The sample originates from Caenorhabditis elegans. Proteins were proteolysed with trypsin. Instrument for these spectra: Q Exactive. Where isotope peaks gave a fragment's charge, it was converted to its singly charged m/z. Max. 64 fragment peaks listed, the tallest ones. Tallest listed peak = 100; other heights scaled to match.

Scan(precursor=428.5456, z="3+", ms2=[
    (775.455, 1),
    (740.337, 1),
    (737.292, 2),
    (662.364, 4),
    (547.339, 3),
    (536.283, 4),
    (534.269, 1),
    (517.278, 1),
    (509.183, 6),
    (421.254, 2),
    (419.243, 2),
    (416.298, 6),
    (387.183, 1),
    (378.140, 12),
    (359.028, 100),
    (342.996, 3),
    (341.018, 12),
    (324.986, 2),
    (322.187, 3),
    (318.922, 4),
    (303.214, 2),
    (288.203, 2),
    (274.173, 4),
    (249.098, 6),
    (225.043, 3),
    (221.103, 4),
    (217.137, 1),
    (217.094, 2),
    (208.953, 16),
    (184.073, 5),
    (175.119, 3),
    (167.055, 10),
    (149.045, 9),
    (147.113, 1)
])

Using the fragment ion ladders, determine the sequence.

The 3+ precursor ion, m/z 428.5456, has neutral mass 1282.615 Da.

y ladder from the C-terminus, baseline water + proton = 19.018:
y1 147.113: +128.095 = K
y2 303.214: +156.101 = R
y3 416.298: +113.084 = L/I
y4 547.339: +131.041 = M
y5 662.364: +115.025 = D
y6 775.455: +113.091 = L/I
The last y ion falls 508.17 short of MH+, which corresponds to residues not identified by this step

b-ion ladder, read starting at the N-terminus, from a single proton (1.007):
b2 249.098: +248.091 = a gap consistent with M(+15.99) + T
b3 378.140: +129.042 = E
b4 509.183: +131.043 = M
b6 737.292: +228.109 = a gap consistent with D + L/I, or E + V, or M + P

Combined: [gap 248.091]EMLDMLRK. These steps give only the mass of each gap. Each L may be isoleucine.

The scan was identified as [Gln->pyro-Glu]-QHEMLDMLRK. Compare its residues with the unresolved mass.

248.091: [Gln->pyro-Glu]-QH, 248.091 by calculation
Whole peptide: calculated 1282.616 Da, measured 1282.615.

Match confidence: 0.99
Explained peaks: 147.113 = y1; 221.103 = a2; 249.098 = b2; 274.173 = y4^2; 303.214 = y2; 378.140 = b3; 416.298 = y3; 509.183 = b4; 547.339 = y4; 662.364 = y5; 737.292 = b6; 775.455 = y6